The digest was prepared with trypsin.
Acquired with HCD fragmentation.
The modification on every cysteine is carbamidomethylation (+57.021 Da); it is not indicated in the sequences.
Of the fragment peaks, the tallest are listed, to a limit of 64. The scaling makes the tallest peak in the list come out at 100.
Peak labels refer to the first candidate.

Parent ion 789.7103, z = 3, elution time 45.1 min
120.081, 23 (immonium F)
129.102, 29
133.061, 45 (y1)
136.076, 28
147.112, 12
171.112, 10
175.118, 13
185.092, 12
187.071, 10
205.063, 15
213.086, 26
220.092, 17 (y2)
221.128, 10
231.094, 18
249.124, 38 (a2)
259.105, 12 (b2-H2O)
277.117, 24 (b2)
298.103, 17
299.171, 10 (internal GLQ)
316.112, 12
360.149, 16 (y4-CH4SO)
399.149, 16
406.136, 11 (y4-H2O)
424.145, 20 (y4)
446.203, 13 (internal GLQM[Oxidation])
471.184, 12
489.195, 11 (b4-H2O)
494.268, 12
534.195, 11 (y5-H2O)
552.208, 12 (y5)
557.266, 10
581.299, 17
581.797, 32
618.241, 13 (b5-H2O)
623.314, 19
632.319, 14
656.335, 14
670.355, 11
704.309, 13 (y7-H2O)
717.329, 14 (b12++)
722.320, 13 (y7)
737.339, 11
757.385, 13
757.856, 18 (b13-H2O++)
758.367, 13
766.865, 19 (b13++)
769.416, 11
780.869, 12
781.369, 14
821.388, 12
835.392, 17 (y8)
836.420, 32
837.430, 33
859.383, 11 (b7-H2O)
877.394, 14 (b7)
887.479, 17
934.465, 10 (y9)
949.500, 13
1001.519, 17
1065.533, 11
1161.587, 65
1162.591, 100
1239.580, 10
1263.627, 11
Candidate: EFTEEQLKEGQNVIGLQM[Oxidation]GSN
Chance of being right: 0.90
Not ruled out: -
Chemical formula: C99H159N27O38S; Bonds covered: 9 of 20; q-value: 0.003; Observed mass: 2366.109 Da; Cleavage: one end was not made by the enzyme; Order not shown by the fragments: E1-F2, T3-L7, K8-N12, G15-L16, M18-G19